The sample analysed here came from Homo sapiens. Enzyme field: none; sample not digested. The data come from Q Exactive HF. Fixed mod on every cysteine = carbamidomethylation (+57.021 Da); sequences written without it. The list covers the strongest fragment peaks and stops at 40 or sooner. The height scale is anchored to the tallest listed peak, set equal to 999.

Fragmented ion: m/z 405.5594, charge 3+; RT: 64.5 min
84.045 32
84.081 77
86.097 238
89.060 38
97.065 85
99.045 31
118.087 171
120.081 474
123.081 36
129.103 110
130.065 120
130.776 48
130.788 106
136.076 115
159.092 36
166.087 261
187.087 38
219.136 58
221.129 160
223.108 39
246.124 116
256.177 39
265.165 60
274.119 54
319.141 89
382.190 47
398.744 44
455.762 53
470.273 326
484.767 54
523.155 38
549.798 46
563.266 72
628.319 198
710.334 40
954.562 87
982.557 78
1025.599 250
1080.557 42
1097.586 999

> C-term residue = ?
Valine, V.

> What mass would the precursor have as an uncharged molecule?
M = (m/z − 1.00728) × 3 = 1213.656 Da.

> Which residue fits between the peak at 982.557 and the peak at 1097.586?
For a gap of 115.029, the match is aspartate (D), with residue mass 115.027.

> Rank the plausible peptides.
RVVDIRGWDV
Estimated probability: 99%
Competing matches: none

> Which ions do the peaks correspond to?
immonium L/I = 86.097 | y1 = 118.087 | immonium W = 159.092 | b2 = 256.177 | b7^2 = 398.744 | b4 = 470.273 | a8 = 954.562 | b8 = 982.557 | b9-NH3 = 1080.557 | b9 = 1097.586

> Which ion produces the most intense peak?
The m/z 1097.586 peak is b9, meaning the first 9 residues (RVVDIRGWD), charge 1+.

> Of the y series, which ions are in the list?
y1.